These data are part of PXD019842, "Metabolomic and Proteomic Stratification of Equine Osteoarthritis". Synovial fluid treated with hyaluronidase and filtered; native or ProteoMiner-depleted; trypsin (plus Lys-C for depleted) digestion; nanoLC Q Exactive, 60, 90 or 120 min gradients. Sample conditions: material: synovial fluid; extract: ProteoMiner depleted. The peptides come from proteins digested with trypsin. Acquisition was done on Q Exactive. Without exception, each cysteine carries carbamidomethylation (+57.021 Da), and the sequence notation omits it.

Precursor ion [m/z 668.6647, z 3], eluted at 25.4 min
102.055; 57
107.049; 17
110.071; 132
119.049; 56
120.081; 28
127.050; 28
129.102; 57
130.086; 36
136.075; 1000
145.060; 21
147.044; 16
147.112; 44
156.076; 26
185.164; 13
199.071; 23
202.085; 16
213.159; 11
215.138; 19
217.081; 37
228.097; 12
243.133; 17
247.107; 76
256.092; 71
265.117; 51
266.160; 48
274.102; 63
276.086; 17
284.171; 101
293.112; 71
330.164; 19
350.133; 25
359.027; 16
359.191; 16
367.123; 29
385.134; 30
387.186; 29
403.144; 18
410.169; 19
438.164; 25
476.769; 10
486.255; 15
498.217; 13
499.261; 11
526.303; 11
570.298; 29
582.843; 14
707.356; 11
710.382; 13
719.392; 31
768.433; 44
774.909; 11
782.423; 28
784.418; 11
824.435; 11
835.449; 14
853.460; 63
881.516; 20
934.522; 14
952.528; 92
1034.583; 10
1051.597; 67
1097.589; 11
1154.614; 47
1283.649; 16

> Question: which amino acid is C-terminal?
Lysine, written K.

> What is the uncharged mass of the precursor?
2002.972 Da, obtained as 3 × (m/z − 1.00728).

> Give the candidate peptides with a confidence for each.
(pyro)-QYYEGSEIVVAGRVADHK
ID confidence: almost certain

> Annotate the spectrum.
147.11 is y1 +K; 284.17 is y2 +H; 782.42 is y7; 853.46 is y8 +A; 952.53 is y9 +V; 476.77 is y9(2+); 1051.60 is y10 +V; 526.30 is y10(2+); 582.84 is y11(2+) +I; 719.39 is y14(2+) +GSE; 438.16 is b3 +(pyro)-QYY; 129.10 is y1-H2O; 130.09 is y1-NH3; 266.16 is y2-H2O; 835.45 is y8-H2O; 934.52 is y9-H2O; 710.38 is y14-H2O(2+); 774.91 is y15-H2O(2+); 247.11 is a2; 410.17 is a3; 127.05 is int(GS-H2O); 145.06 is int(GS); 185.16 is int(IV-CO); 199.07 is int(SE-H2O); 213.16 is int(IV); 215.14 is int(EI-CO); 217.08 is int(SE); 243.13 is int(EI); 256.09 is int(EGS-H2O); 265.12 is int(YE-CO); 274.10 is int(EGS); 293.11 is int(YE); 330.16 is int(SEI); 350.13 is int(YEG); 387.19 is int(GSEI); 403.14 is int(EGSE); 102.06 is imm(E); 110.07 is imm(H); 136.08 is imm(Y)